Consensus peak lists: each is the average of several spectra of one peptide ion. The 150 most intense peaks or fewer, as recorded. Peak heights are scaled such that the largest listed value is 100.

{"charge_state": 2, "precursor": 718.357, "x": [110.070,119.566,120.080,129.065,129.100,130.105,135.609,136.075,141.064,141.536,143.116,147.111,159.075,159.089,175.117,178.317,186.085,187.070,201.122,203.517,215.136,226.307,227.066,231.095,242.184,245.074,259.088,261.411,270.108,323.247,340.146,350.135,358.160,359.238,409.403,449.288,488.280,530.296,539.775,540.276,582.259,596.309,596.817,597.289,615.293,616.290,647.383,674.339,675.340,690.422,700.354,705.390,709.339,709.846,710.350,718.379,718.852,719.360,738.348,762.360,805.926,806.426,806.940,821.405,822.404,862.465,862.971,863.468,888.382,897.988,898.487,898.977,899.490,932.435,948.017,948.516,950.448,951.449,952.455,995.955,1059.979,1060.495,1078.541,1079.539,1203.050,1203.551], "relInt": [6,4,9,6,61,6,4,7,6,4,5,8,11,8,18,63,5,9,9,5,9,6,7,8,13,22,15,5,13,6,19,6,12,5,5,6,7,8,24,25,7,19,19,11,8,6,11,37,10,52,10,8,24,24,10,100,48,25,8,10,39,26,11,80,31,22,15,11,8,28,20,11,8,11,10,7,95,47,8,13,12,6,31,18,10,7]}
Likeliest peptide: EDIKEFGEEIAR 0.99
Chemical formula: C62H98N16O23
Calculated mass: 1434.6991 Da
Explained intensity: 47%
Source protein: Transcriptional repressor NrdR (nrdR, P0A8D0)
Residues the ladder does not order: E1-D2, G7-E8, I10-A11
Peak labels: 120.080 -> imm. F, 159.075 -> internal-GE-CO, 175.117 -> y1, 187.070 -> internal-GE, 227.066 -> b2-H2O, 231.095 -> internal-EE-CO, 242.184 -> internal-IK, 245.074 -> b2, 259.088 -> internal-EE, 340.146 -> b3-H2O, 358.160 -> b3, 359.238 -> y3, 488.280 -> y4, 539.775 -> y9++, 540.276 -> y9++ M+1, 596.309 -> y10++, 596.817 -> y10++ M+1, 597.289 -> b5-H2O, 615.293 -> b5, 616.290 -> b5 M+1, 674.339 -> y6, 675.340 -> y6 M+1, 709.339 -> prec-H2O++, 709.846 -> prec-H2O++ M+1, 710.350 -> prec-H2O++ M+2, 762.360 -> b6, 821.405 -> y7, 822.404 -> y7 M+1, 932.435 -> y8-H2O, 950.448 -> y8, 951.449 -> y8 M+1, 952.455 -> y8 M+2, 1078.541 -> y9, 1079.539 -> y9 M+1

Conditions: Source species: Escherichia coli. Fragmentation = HCD.